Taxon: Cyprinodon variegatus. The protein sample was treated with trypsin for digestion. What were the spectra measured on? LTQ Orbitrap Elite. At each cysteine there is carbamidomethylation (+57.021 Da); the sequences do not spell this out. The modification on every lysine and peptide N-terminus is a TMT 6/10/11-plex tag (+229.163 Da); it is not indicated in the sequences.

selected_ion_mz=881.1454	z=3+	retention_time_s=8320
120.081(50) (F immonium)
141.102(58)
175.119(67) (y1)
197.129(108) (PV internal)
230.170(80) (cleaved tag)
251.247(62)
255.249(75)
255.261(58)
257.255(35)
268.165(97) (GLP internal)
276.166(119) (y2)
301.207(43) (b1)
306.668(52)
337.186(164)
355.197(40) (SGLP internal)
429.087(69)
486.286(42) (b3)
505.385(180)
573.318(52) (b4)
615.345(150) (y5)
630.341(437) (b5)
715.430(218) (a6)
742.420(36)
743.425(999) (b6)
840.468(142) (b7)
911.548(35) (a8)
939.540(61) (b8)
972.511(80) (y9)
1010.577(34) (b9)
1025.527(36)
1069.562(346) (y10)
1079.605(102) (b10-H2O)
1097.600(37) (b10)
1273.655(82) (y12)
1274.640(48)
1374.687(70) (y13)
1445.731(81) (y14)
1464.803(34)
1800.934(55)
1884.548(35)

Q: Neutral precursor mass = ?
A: 2640.414 Da, the result of (m/z minus 1.00728) times 3.

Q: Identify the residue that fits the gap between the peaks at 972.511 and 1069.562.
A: Observed difference: 97.051. Matching residue: proline (P). Residue mass: 97.053.

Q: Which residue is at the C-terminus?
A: Arginine, R.

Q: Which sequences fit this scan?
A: AANSGLPVASVATGFPAGQTPLETR
Estimated confidence: 99%

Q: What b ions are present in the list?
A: b1, b3, b4, b5, b6, b7, b8, b9 and b10.

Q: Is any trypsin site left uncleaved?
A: No site was missed.

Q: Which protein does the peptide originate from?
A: deoxyribose-phosphate aldolase (A0A3Q2EGI3), residues 115 to 139.

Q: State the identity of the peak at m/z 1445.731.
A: What appears at m/z 1445.731 is y14, namely the last 14 residues (ATGFPAGQTPLETR), charge 1+.